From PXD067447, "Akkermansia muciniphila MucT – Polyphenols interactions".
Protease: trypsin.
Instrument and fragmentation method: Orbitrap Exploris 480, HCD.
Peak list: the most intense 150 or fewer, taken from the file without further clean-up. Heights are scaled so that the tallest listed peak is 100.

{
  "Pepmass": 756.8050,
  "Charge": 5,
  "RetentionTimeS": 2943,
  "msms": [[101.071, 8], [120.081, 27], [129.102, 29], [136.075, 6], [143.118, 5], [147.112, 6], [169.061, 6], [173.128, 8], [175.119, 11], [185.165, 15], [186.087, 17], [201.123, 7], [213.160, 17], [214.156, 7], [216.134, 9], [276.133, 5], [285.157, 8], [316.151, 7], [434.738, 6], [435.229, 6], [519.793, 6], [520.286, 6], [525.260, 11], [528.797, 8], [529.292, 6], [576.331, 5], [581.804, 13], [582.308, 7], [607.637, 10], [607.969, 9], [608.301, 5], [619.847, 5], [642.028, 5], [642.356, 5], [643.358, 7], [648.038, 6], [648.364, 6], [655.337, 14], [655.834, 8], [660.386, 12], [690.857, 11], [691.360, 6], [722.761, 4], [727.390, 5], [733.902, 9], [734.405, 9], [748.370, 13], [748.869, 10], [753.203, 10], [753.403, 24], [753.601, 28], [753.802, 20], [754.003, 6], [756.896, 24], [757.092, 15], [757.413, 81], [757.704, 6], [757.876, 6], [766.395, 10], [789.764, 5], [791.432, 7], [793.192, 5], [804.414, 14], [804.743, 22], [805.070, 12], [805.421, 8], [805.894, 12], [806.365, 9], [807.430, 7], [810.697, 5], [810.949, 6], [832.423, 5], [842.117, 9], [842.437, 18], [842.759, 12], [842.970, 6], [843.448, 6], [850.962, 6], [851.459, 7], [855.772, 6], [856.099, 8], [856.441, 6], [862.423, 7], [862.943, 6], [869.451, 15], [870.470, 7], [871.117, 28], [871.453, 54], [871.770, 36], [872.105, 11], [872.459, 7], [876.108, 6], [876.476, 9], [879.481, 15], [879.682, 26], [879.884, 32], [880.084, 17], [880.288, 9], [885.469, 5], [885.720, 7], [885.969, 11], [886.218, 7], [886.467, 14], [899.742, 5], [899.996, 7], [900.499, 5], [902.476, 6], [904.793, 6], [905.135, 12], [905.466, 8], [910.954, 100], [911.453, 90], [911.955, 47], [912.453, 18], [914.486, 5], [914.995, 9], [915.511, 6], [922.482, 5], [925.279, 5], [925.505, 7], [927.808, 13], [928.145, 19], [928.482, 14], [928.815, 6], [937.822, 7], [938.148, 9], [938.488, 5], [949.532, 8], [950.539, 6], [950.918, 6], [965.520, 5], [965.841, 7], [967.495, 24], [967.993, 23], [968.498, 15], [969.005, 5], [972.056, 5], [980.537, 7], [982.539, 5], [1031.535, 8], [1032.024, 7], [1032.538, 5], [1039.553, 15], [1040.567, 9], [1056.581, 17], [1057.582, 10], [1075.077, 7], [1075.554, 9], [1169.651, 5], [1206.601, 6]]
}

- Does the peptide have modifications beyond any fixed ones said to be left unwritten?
  No modification to report.

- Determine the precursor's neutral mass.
  Neutral mass: 3778.989 Da; formula: (m/z − 1.00728) × 5.

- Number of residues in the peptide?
  33 residues long.

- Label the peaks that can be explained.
  - 175.12: y1 +R
- 525.26: y9^2
- 581.80: y10^2 +L
- 655.34: y11^2 +F
- 690.86: y12^2 +A
- 748.37: y13^2 +D
- 805.89: y14^2 +D
- 862.42: y15^2 +L
- 910.95: y16^2 +P
- 607.64: y16^3
- 967.50: y17^2 +L
- 1031.54: y18^2 +K
- 1075.08: y19^2 +S
- 804.41: y21^3 +DF
- 842.12: y22^3 +L
- 871.12: y23^3 +S
- 927.81: y25^3 +GI
- 965.52: y26^3 +L
- 660.39: b5
- 886.47: b7 +PE
- 1056.58: b9 +LG
- 528.80: b9^2
- 1169.65: b10 +I
- 980.54: b17^2
- 727.39: y6-NH3
- 643.36: b5-NH3
- 869.45: b7-NH3
- 434.74: b7-H2O^2
- 435.23: b7-NH3^2
- 982.54: b8-NH3
- 1039.55: b9-NH3
- 519.79: b9-H2O^2
- 520.29: b9-NH3^2
- 576.33: b10-H2O^2
- 619.85: b11-H2O^2
- 733.90: b13-H2O^2
- 807.43: b14-H2O^2
- 850.96: b15-H2O^2
- 851.46: b15-NH3^2
- 915.00: b16-H2O^2
- 915.51: b16-NH3^2
- 101.07: a1
- 214.16: a2
- 753.20: p-H2O^5
- 753.40: p-NH3^5
- 173.13: int IS-CO
- 185.17: int LV-CO
- 186.09: int QG
- 201.12: int IS
- 213.16: int LV
- 216.13: int SK
- 316.15: int SLD
- 120.08: immonium F
- 136.08: immonium Y
- 582.31: y10^2 M+1
- 607.97: y16^3 M+1
- 608.30: y16^3 M+2
- 655.83: y11^2 M+1
- 691.36: y12^2 M+1
- 734.41: b13-H2O^2 M+1
- 748.87: y13^2 M+1
- 753.60: p-NH3^5 M+1
- 753.80: p-NH3^5 M+2
- 754.00: p-NH3^5 M+3
- 804.74: y21^3 M+1
- 805.07: y21^3 M+2
- 871.45: y23^3 M+1
- 911.45: y16^2 M+1
- 911.96: y16^2 M+2
- 912.45: y16^2 M+3
- 928.15: y25^3 M+1
- 928.48: y25^3 M+2
- 928.82: y25^3 M+3
- 967.99: y17^2 M+1
- 968.50: y17^2 M+2
- 969.01: y17^2 M+3
- 1057.58: b9 M+1

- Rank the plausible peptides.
  QLVRYPELGISLDFSKLPLDDAFLSSMQGRIDR
ID confidence: almost certain

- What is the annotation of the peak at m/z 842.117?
  m/z 842.117 is y22^3: the last 22 residues (LDFSKLPLDDAFLSSMQGRIDR), charge 3+.

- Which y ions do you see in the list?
  y1, y9, y10, y11, y12, y13, y14, y15, y16, y17, y18, y19, y21, y22, y23, y25 and y26.

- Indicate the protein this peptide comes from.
  Glucose-6-phosphate isomerase (pgi, B2UNS2), residues 10 to 42.